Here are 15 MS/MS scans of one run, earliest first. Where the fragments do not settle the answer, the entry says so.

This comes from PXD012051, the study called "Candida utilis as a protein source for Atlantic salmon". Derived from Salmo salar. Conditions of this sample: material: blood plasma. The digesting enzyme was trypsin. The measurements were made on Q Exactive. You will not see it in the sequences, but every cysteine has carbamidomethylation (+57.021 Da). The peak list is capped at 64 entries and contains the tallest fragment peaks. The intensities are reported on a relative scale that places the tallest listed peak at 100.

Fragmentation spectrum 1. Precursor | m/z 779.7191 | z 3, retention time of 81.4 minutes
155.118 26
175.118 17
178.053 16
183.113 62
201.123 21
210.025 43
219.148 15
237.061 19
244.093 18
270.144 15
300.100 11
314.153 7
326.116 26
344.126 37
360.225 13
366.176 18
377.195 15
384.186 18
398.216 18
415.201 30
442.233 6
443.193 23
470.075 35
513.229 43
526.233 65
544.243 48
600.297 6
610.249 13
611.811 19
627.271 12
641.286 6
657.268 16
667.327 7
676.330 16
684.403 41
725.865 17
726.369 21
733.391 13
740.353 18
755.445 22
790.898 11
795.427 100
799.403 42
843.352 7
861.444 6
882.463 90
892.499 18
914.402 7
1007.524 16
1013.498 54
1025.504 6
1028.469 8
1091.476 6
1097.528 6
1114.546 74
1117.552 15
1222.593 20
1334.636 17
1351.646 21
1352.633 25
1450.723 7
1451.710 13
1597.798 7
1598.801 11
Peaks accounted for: {"360.225": "y3+", "684.403": "y7+", "755.445": "y8+", "892.499": "y9+", "1007.524": "y10+", "611.811": "y12++", "1351.646": "y13+", "676.330": "y13++", "1450.723": "y14+", "725.865": "y14++", "1597.798": "y15+", "799.403": "y15++", "183.113": "b2+", "270.144": "b3+", "384.186": "b4+", "513.229": "b5+", "627.271": "b6+", "740.353": "b7+", "1334.636": "y13-NH3+", "667.327": "y13-H2O++", "1025.504": "y19-H2O++", "366.176": "b4-H2O+", "610.249": "b6-NH3+", "1097.528": "b10-H2O+", "155.118": "a2+", "726.369": "y14++ M+1", "1598.801": "y15+ M+1"}
Candidate: (+26)-VGSNENIFVESQDHAGGPLNVK
Conf.: fairly confident
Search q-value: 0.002

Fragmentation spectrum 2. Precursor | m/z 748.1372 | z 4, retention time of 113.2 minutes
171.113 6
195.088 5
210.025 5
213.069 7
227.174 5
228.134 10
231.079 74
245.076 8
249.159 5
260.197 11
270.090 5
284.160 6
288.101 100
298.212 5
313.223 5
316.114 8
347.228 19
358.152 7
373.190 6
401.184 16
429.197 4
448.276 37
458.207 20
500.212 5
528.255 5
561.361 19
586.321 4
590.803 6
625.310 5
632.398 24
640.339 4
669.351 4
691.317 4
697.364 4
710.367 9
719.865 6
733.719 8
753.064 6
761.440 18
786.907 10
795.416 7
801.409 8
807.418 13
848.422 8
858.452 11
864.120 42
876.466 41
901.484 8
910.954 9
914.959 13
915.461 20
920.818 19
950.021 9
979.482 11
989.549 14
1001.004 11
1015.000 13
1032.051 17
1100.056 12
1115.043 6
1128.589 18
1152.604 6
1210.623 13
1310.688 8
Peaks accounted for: {"260.197": "y2+", "347.228": "y3+", "448.276": "y4+", "561.361": "y5+", "632.398": "y6+", "761.440": "y7+", "876.466": "y8+", "989.549": "y9+", "1152.604": "y10+", "1310.688": "y12+", "950.021": "y17++", "733.719": "y19+++", "1128.589": "y20++", "901.484": "y24+++", "231.079": "b2+", "288.101": "b3+", "401.184": "b4+", "458.207": "b5+", "1115.043": "b20++", "858.452": "y8-H2O+", "213.069": "b2-H2O+", "270.090": "b3-H2O+", "910.954": "b17-NH3++", "373.190": "a4+", "171.113": "internal GL", "195.088": "internal GH", "228.134": "internal GLG", "245.076": "internal DE", "316.114": "internal DEA", "358.152": "internal YGH", "429.197": "internal LDEA"}
Candidate: (fo)-MAGLGLYGHYVRPHVGTYLDEAITSIK
Conf.: fairly confident
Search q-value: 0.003

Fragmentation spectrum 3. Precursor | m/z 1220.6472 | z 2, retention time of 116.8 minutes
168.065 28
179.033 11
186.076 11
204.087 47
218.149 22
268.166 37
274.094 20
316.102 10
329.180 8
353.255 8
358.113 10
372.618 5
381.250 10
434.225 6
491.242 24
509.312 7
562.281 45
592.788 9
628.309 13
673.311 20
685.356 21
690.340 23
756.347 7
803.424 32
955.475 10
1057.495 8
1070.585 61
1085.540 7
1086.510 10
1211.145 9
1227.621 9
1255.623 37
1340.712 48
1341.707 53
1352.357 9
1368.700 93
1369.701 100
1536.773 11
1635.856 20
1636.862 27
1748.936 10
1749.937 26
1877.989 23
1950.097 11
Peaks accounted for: {"218.149": "y2+", "434.225": "y4+", "491.242": "y5+", "562.281": "y6+", "690.340": "y7+", "803.424": "y8+", "1070.585": "y11+", "329.180": "y3-H2O+", "673.311": "y7-NH3+", "268.166": "internal PAV", "381.250": "internal VAIP"}
Candidate: QNTPRPVYMVAIPAVIQAGSEAK
Conf.: fairly confident
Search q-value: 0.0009

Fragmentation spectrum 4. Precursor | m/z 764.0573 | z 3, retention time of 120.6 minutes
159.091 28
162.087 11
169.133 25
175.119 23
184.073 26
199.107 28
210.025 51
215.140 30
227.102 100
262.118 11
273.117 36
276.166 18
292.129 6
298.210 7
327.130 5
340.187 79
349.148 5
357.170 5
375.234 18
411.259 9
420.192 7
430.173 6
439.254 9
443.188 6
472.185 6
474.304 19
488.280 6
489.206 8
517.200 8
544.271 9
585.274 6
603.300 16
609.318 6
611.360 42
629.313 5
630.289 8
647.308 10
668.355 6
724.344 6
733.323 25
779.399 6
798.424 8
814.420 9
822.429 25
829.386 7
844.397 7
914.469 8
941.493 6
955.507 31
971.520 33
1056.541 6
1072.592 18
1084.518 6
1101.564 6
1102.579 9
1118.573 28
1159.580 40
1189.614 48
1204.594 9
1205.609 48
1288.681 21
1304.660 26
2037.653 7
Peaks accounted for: {"175.119": "y1+", "276.166": "y2+", "375.234": "y3+", "474.304": "y4+", "611.360": "y5+", "914.469": "y7+", "971.520": "y8+", "1118.573": "y9+", "1205.609": "y10+", "603.300": "y10++", "1304.660": "y11+", "822.429": "y14++", "273.117": "b3+", "420.192": "b4+", "647.308": "b6+", "1101.564": "y9-NH3+", "517.200": "b5-NH3+", "629.313": "b6-H2O+", "630.289": "b6-NH3+", "292.129": "internal SFG", "340.187": "internal LPE", "439.254": "internal PEIV", "159.091": "imm(W)"}
Candidate: SGQFNLPEIVSFGTW(ox)HVVTR
Conf.: leaning

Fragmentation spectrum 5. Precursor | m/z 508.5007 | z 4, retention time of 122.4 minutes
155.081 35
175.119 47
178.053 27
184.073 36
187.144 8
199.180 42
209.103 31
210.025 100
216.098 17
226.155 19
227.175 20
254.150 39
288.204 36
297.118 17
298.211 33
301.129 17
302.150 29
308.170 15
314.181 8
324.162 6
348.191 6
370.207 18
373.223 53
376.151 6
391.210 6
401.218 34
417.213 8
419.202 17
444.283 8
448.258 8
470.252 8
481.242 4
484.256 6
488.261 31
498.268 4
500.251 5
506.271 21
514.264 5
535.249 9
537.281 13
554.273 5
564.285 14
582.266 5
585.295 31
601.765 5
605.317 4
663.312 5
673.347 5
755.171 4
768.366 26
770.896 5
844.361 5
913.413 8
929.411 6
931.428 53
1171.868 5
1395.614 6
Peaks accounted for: {"175.119": "y1+", "288.204": "y2+", "506.271": "y3+", "768.366": "y5+", "931.428": "y6+", "302.150": "b3+", "401.218": "b4+", "564.285": "b5+", "488.261": "y3-H2O+", "913.413": "y6-H2O+", "373.223": "a4+", "254.150": "internal PGV", "308.170": "internal VAH", "417.213": "internal PGVY"}
Candidate: FPGVYTQVAHYFDW(diox)IR
Conf.: fairly confident
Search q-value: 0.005

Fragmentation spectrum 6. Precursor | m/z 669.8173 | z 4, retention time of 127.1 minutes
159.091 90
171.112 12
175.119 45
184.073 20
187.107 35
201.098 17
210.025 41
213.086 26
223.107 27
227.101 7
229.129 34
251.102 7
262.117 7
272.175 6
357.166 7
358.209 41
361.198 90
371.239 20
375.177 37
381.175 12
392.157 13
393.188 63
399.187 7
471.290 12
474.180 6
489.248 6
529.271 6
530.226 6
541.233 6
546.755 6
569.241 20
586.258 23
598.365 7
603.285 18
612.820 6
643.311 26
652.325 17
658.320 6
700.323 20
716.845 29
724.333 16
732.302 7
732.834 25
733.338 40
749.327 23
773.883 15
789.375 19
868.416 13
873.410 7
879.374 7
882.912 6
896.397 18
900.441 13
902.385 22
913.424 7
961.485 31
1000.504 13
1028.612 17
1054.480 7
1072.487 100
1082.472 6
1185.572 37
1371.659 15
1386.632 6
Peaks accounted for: {"175.119": "y1+", "393.188": "y2+", "546.755": "y8++", "732.834": "y12++", "789.375": "y13++", "171.112": "b2+", "489.248": "b5+", "603.285": "b6+", "913.424": "b8+", "375.177": "y2-H2O+", "724.333": "y12-NH3++", "873.410": "y14-H2O++", "586.258": "b6-NH3+", "749.327": "b7-NH3+", "896.397": "b8-NH3+", "1082.472": "b9-NH3+", "262.117": "internal GGF", "392.157": "internal NNY", "159.091": "imm(W)", "733.338": "y12++ M+1"}
Candidate: IGGFNNYFWIGLSDRELEGDW(diox)R
Conf.: doubtful

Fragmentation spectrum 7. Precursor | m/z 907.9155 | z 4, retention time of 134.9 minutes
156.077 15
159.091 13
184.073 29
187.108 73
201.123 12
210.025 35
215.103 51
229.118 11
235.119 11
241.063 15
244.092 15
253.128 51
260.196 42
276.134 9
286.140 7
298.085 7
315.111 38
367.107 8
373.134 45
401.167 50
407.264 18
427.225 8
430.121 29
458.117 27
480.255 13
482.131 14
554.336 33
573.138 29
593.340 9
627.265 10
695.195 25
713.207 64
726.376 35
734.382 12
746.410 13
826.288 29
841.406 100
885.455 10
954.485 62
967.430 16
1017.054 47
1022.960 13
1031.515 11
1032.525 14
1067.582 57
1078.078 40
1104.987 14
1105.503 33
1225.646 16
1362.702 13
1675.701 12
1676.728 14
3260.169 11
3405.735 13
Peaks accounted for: {"156.077": "y1+", "253.128": "y2+", "480.255": "y4+", "593.340": "y5+", "1031.515": "y9+", "244.092": "b2+", "373.134": "b3+", "235.119": "y2-H2O+", "159.091": "imm(W)", "1032.525": "y9+ M+1"}
Candidate: DQEVWLETNDYN(deam)GM(ox)TGKPEGNSLFSGFLLNPH as its M+2 isotope
Conf.: tentative
Alternatives: DQEVWLETN(deam)DYNGM(ox)TGKPEGNSLFSGFLLNPH as its M+2 isotope, doubtful; DQEVWLETNDYNGM(ox)TGKPEGN(deam)SLFSGFLLNPH as its M+2 isotope, doubtful

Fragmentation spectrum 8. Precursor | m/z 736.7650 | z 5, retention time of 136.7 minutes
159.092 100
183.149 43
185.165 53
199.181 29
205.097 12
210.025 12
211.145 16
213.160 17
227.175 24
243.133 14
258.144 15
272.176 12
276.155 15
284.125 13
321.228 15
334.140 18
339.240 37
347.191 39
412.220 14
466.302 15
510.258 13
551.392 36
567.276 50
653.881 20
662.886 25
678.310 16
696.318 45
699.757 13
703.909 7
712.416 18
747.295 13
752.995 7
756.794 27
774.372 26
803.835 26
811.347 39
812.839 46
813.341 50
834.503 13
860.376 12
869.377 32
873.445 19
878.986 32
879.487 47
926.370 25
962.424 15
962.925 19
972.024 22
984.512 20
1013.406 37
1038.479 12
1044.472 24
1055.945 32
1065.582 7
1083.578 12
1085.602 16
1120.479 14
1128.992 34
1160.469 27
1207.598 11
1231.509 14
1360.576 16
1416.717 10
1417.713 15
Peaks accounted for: {"276.155": "y2+", "347.191": "y3+", "510.258": "y4+", "567.276": "y5+", "696.318": "y6+", "811.347": "y7+", "926.370": "y8+", "1013.406": "y9+", "1160.469": "y10+", "1231.509": "y11+", "699.757": "y12++", "812.839": "y14++", "869.377": "y15++", "962.424": "y16++", "1128.992": "y19++", "213.160": "b2+", "551.392": "b5+", "834.503": "b8+", "662.886": "b12++", "712.416": "b13++", "878.986": "b16++", "972.024": "b17++", "258.144": "y2-H2O+", "678.310": "y6-H2O+", "747.295": "y13-H2O++", "803.835": "y14-H2O++", "860.376": "y15-H2O++", "1120.479": "y19-NH3++", "211.145": "b4-NH3++", "653.881": "b12-H2O++", "703.909": "b13-NH3++", "185.165": "a2+", "199.181": "internal IL-CO", "205.097": "internal FG", "227.175": "internal IL", "284.125": "internal PAD", "334.140": "internal FGE", "339.240": "internal KPL", "412.220": "internal PADK", "159.092": "imm(W)", "813.341": "y14++ M+1", "879.487": "b16++ M+1", "962.925": "y16++ M+1"}
Candidate: LVKPLPADKFNTVFGEWILIEAFSDDEGYAEK plus a potassium ion in place of a proton (+37.956 Da), site not determined
Conf.: fairly confident

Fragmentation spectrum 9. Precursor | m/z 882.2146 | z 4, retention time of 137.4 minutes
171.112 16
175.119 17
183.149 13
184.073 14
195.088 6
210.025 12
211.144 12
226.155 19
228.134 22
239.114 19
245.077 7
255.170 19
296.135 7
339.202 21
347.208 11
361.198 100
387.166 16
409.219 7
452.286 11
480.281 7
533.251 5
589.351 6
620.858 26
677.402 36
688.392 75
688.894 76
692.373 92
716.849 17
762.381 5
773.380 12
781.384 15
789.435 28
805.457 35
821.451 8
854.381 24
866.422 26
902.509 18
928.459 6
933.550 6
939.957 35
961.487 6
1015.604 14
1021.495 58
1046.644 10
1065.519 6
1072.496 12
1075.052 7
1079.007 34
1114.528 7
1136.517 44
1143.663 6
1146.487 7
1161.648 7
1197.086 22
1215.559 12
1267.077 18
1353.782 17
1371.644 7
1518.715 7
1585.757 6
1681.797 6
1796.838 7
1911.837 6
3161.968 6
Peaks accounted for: {"175.119": "y1+", "692.373": "y6+", "805.457": "y7+", "933.550": "y8+", "1046.644": "y9+", "239.114": "b2+", "296.135": "b3+", "409.219": "b4+", "854.381": "b8+", "1143.663": "y10-H2O+", "1681.797": "b15-H2O+"}
Candidate: THGICVADPFEM(ox)IVLKEFFIDLKLPYSAVR as its M+1 isotope
Conf.: fairly confident
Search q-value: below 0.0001

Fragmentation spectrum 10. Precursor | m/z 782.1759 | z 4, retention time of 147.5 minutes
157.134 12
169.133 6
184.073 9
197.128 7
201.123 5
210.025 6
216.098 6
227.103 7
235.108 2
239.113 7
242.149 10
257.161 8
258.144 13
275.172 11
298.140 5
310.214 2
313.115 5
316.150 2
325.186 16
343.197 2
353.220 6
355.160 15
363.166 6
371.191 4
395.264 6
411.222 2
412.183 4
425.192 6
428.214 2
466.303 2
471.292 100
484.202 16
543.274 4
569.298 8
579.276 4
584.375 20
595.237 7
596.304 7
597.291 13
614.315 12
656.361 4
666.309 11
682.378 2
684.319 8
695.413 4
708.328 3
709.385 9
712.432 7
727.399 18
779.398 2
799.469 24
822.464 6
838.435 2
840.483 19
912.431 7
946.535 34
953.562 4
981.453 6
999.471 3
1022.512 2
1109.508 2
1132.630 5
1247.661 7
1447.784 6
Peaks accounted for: {"275.172": "y2+", "471.292": "y4+", "584.375": "y5+", "712.432": "y6+", "799.469": "y7+", "946.535": "y8+", "1132.630": "y10+", "1247.661": "y11+", "1447.784": "y13+", "428.214": "b4+", "614.315": "b6+", "727.399": "b7+", "840.483": "b8+", "953.562": "b9+", "257.161": "y2-H2O+", "258.144": "y2-NH3+", "695.413": "y6-NH3+", "596.304": "b6-H2O+", "597.291": "b6-NH3+", "709.385": "b7-H2O+", "822.464": "b8-H2O+", "157.134": "a2+", "169.133": "internal PV-CO", "197.128": "internal PV", "201.123": "internal LS", "216.098": "internal QS", "227.103": "internal PE", "235.108": "internal FS", "242.149": "internal LQ", "298.140": "internal SLD-H2O", "310.214": "internal LPV", "316.150": "internal SLD", "325.186": "internal PVQ", "355.160": "internal QPE", "363.166": "internal FSQ", "371.191": "internal QEL", "484.202": "internal PEQE", "684.319": "internal PEQELS"}
Candidate: AIDQSVLLLQPEQELSLDSVFSQLPVQK as its M+1 isotope
Conf.: confident
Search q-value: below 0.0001

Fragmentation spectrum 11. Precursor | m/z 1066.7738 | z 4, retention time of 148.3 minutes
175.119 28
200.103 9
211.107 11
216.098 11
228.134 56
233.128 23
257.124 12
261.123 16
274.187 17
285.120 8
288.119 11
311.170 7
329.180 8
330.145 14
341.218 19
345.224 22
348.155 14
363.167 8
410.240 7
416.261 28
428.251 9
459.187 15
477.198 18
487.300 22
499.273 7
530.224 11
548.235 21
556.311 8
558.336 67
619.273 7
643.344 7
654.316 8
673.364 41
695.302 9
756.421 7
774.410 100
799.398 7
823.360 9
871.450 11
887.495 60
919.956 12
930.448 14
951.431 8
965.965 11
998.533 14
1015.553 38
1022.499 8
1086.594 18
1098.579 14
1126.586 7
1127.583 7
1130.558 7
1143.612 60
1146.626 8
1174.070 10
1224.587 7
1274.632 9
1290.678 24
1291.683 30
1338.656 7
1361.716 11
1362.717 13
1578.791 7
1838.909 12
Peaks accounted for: {"175.119": "y1+", "274.187": "y2+", "345.224": "y3+", "416.261": "y4+", "487.300": "y5+", "558.336": "y6+", "673.364": "y7+", "774.410": "y8+", "887.495": "y9+", "1015.553": "y10+", "1086.594": "y11+", "1143.612": "y12+", "1290.678": "y13+", "1361.716": "y14+", "930.448": "y18++", "965.965": "y19++", "1022.499": "y20++", "1338.656": "y26++", "228.134": "b2+", "341.218": "b3+", "428.251": "b4+", "556.311": "b5+", "643.344": "b6+", "756.421": "b7+", "871.450": "b8+", "1098.579": "b10+", "998.533": "y10-NH3+", "499.273": "y10-H2O++", "1126.586": "y12-NH3+", "211.107": "b2-NH3+", "410.240": "b4-H2O+", "200.103": "internal AQ", "216.098": "internal SQ", "233.128": "internal PY-CO", "257.124": "internal QQ", "261.123": "internal PY", "288.119": "internal TDA", "311.170": "internal QLS-H2O", "329.180": "internal QLS", "330.145": "internal PYS-H2O", "348.155": "internal PYS", "363.167": "internal QYA", "1127.583": "y12-NH3+ M+1", "1291.683": "y13+ M+1", "1362.717": "y14+ M+1"}
Candidate: VQLSQSLDNLQQYAQTTSQSLAPYSEAFGAQLTDAAAAVR, carrying a sodium ion in place of a proton (+21.982 Da) at an undetermined site
Conf.: fairly confident

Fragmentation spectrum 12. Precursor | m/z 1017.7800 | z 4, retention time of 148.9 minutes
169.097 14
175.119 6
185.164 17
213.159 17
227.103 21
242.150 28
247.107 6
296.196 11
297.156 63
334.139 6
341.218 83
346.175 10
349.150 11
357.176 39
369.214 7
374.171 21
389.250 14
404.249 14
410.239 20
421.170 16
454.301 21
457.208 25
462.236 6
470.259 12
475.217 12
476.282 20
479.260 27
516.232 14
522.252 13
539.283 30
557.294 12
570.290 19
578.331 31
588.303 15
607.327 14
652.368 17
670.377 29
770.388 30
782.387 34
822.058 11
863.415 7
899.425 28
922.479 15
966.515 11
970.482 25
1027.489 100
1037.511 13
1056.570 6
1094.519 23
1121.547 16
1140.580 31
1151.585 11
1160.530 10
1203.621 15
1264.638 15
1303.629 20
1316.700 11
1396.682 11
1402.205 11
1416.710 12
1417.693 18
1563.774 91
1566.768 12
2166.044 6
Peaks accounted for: {"404.249": "y3+", "922.479": "y7+", "1037.511": "y8+", "1264.638": "y10+", "1563.774": "y13+", "782.387": "y13++", "242.150": "b2+", "357.176": "b3+", "470.259": "b4+", "557.294": "b5+", "670.377": "b6+", "966.515": "b9+", "539.283": "b5-H2O+", "652.368": "b6-H2O+", "297.156": "internal PAQ", "369.214": "internal SIPA", "374.171": "internal PEF", "410.239": "internal IPAQ", "475.217": "internal PEFT", "588.303": "internal PEFTI"}
Candidate: LQDISIPAQISVPEFTILSSYTVPAMNIDFEEIKEK as its M+2 isotope
Conf.: fairly confident
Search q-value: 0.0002

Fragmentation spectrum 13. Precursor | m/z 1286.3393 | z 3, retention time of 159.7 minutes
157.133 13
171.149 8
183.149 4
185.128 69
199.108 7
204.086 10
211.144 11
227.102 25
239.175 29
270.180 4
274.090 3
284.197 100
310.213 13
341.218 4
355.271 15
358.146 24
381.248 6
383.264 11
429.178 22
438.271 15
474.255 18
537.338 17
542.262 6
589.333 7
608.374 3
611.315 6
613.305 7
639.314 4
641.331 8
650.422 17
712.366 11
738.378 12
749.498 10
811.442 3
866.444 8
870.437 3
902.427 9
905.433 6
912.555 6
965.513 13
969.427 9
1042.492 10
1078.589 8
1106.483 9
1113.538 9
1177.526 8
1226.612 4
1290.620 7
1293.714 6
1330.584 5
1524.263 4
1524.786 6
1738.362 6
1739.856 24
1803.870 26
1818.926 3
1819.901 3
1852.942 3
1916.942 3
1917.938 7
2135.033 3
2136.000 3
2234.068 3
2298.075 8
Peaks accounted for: {"474.255": "y4+", "969.427": "y8+", "1106.483": "y9+", "1177.526": "y10+", "1290.620": "y11+", "1803.870": "y16+", "902.427": "y16++", "1916.942": "y17+", "2135.033": "y19+", "2298.075": "y20+", "185.128": "b2+", "284.197": "b3+", "383.264": "b4+", "811.442": "b8+", "905.433": "y8-CH4SO+", "1042.492": "y9-CH4SO+", "1113.538": "y10-CH4SO+", "1226.612": "y11-CH4SO+", "1739.856": "y16-CH4SO+", "870.437": "y16-CH4SO++", "1852.942": "y17-CH4SO+", "2234.068": "y20-CH4SO+", "157.133": "a2+", "355.271": "a4+", "183.149": "internal LP-CO", "199.108": "internal PT", "211.144": "internal LP", "227.102": "internal PE", "270.180": "internal AVV", "341.218": "internal VQL", "358.146": "internal PEM", "429.178": "internal PEMA", "537.338": "internal PVVQL", "650.422": "internal PVVQLL", "1917.938": "y17+ M+1"}
Candidate: LAVVPEMAPVVQLLVYSMLPSETVIAHSM(ox)NFPTEK
Conf.: leaning
Alternatives: LAVVPEMAPLVQVLVYSMLPSETVIAHSM(ox)NFPTEK, doubtful
Different peptides fit this precursor.

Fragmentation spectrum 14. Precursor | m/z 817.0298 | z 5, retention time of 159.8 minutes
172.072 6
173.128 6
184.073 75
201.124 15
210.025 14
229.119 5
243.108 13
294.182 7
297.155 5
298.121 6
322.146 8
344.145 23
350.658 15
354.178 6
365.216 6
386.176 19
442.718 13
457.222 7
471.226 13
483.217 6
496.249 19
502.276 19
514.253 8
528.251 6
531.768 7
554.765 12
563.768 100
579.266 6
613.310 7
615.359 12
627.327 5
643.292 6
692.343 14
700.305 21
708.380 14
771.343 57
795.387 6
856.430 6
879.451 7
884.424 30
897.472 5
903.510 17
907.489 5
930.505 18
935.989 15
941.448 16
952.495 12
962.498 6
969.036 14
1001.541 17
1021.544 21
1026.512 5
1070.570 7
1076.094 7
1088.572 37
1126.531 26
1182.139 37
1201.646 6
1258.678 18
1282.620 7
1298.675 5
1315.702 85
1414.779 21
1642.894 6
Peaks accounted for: {"579.266": "y5+", "692.343": "y6+", "952.495": "y8+", "903.510": "y15++", "969.036": "y16++", "1076.094": "y18++", "1182.139": "y20++", "483.217": "b6-H2O+", "897.472": "b10-H2O+", "1026.512": "b11-H2O+"}
Candidate: GTEAAAVTTIEIMPMSLPDTIMLNRPFLLFILEDSTK as its M+2 isotope
Conf.: tentative

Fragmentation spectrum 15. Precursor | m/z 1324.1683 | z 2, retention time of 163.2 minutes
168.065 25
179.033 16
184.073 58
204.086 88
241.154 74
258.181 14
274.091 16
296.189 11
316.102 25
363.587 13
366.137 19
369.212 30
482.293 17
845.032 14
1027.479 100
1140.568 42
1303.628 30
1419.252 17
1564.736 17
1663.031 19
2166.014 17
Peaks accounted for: {"1027.479": "y9+", "1140.568": "y10+", "1303.628": "y11+", "2166.014": "y19+", "241.154": "b2+", "369.212": "b3+", "482.293": "b4+"}
Candidate: (fo)-LVQLPTTTDSFLYLGAEYMSTIR
Conf.: doubtful